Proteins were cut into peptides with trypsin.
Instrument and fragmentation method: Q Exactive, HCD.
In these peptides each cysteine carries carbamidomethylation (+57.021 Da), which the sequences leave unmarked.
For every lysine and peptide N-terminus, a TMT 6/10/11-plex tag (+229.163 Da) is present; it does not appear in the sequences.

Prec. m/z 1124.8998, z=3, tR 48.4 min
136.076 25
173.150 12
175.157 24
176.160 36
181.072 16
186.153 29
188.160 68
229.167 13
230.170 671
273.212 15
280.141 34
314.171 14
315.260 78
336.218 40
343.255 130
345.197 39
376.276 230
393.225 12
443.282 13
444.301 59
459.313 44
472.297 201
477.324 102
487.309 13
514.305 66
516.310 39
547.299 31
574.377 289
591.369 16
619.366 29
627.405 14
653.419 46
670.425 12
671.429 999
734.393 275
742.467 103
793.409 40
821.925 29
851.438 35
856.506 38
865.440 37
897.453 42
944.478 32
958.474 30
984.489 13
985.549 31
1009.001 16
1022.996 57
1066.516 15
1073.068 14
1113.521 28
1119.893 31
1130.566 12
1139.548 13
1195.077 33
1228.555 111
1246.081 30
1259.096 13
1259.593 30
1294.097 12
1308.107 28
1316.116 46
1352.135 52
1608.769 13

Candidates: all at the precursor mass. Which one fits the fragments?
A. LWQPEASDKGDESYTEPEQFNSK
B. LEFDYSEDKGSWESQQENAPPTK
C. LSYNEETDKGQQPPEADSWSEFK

Option B: LEFDYSEDKGSWESQQENAPPTK. Looking at matched b and y ions, we get 2 for A, 25 for B and 3 for C.

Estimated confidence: 99%
Annotated peaks: y1+ = 376.276, y2+ = 477.324, y3+ = 574.377, y4+ = 671.429, y4++ = 336.218, y5+ = 742.467, y6+ = 856.506, y7+ = 985.549, y15++ = 1073.068, b1+ = 343.255, b2+ = 472.297, b3+ = 619.366, b4+ = 734.393, b5+ = 897.453, b6+ = 984.489, b7+ = 1113.521, b8+ = 1228.555, b9++ = 793.409, b10++ = 821.925, b11++ = 865.440, b12++ = 958.474, b13++ = 1022.996, b14++ = 1066.516, b17++ = 1259.096, b18++ = 1316.116, y2-H2O+ = 459.313, y4-H2O+ = 653.419, a1+ = 315.260, a2+ = 444.301, a3+ = 591.369, immonium Y = 136.076, intact tag = 230.170, b17++ isotope = 1259.593